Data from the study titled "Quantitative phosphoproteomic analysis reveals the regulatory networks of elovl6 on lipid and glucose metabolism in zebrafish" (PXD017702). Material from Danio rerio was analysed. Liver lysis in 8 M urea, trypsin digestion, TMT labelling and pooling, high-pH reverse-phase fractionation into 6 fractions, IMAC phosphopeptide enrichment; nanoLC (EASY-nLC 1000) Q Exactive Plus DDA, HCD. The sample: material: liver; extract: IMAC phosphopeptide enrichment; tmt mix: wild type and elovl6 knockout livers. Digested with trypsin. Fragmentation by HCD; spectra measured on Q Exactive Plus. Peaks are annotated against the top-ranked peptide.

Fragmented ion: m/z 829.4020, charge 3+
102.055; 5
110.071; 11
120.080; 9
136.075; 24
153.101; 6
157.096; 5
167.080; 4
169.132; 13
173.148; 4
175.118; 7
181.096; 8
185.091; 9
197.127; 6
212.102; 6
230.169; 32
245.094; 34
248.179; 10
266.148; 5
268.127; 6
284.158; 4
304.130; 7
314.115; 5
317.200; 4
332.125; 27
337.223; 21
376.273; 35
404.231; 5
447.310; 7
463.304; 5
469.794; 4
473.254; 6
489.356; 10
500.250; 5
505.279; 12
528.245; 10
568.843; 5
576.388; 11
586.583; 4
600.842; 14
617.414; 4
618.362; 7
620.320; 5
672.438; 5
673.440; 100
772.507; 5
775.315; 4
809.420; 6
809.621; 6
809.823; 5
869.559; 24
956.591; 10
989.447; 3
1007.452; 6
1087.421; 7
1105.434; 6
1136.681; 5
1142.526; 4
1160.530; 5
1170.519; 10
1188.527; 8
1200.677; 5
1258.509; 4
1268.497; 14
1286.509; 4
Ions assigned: {"120.08": "immonium F", "136.08": "immonium Y", "157.10": "internal-SP-CO", "167.08": "internal-SP-H2O", "169.13": "internal-PV-CO", "185.09": "internal-SP", "197.13": "internal-PV", "230.17": "whole tag", "245.09": "internal-PM[Oxidation]", "266.15": "internal-SPV-H2O", "284.16": "internal-SPV", "314.12": "internal-PM[Oxidation]S-H2O", "317.20": "b1", "332.13": "internal-PM[Oxidation]S", "337.22": "y4²⁺", "376.27": "y1", "404.23": "b2", "469.79": "y7-H2O²⁺", "473.25": "b3-H3PO4", "489.36": "y2", "528.25": "internal-PM[Oxidation]SPV", "568.84": "y9-CH4SO²⁺", "576.39": "y3", "600.84": "y9²⁺", "620.32": "b4-H3PO4", "673.44": "y4", "772.51": "y5", "775.32": "b5", "869.56": "y6", "956.59": "y7", "1105.43": "b9-H2O", "1136.68": "y9-CH4SO", "1188.53": "b10-H3PO4", "1200.68": "y9", "1258.51": "a10", "1268.50": "b10-H2O", "1286.51": "b10"}
Proposed sequence: [TMT6plex]-SSS[Phospho]FGSSSSYPM[Oxidation]SPVPSIK[TMT6plex] - 80%; or [TMT6plex]-SSSFGS[Phospho]SSSYPM[Oxidation]SPVPSIK[TMT6plex] - 10%; or [TMT6plex]-SSSFGSS[Phospho]SSYPM[Oxidation]SPVPSIK[TMT6plex] - 5%
Protein: Plectin (pleca, A0A8M9P1W1); Location: 4449-4467; Precursor neutral mass: 2485.184 Da